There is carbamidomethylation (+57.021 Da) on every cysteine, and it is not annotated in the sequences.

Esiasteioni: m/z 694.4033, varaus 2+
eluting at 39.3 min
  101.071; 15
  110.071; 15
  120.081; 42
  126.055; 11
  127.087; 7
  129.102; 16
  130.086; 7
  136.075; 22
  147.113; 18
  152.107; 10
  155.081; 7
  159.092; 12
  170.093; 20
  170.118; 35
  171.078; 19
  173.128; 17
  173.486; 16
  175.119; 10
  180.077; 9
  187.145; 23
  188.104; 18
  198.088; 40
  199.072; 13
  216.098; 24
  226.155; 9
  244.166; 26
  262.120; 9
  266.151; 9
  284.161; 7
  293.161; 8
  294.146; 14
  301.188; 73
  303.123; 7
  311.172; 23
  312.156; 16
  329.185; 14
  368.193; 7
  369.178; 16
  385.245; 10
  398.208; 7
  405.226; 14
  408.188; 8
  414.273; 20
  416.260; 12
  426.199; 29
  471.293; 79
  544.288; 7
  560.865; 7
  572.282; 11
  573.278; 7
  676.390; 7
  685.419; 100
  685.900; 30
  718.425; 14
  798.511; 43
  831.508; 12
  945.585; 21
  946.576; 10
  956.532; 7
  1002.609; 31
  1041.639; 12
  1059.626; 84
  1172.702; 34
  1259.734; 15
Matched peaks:
- y6, 685.419
- y10, 1059.626
- y5, 471.293
- y3, 301.188
- y7, 798.511
- immonium F, 120.081
- b2-H2O, 198.088
- y11, 1172.702
- y9, 1002.609
- prec-NH3^2+, 685.900
- b5-NH3, 426.199
- y2, 244.166
- b2, 216.098
- b3-H2O, 311.172
- y8, 945.585
- y4, 414.273
- a2, 188.104
- y1, 147.113
- y1-H2O, 129.102
- b3-NH3, 312.156
- b4-NH3, 369.178
- y12, 1259.734
- a1, 101.071
- b3, 329.185
- b2-NH3, 199.072
- b6-H2O, 572.282
- int LK[hydroxyisobutyryl]G, 385.245
- int GGF, 262.120
- y2-H2O, 226.155
- y1-NH3, 130.086
- b6-NH3, 573.278
- b9-H2O, 956.532
- int GP-CO, 127.087
- int GP, 155.081
- b4-H2O, 368.193
- y3-NH3, 284.161
Likeliest peptide: QSLGGFLK[hydroxyisobutyryl]GLGPK 90%
Molecular formula: C64H106N16O18
Precursor mass error: +3.6 ppm
Explained intensity: 72%
From protein: Breast carcinoma-amplified sequence 1 homolog (Bcas1, Q80YN3)
Species: Mus musculus
Precursor neutral mass: 1386.792 Da
Stretches of unproven order: none

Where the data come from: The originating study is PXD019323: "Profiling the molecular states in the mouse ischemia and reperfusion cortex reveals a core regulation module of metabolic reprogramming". The sample under study is from Mus musculus. Digestion protease: trypsin. Instrument and fragmentation method: Q Exactive Plus, HCD.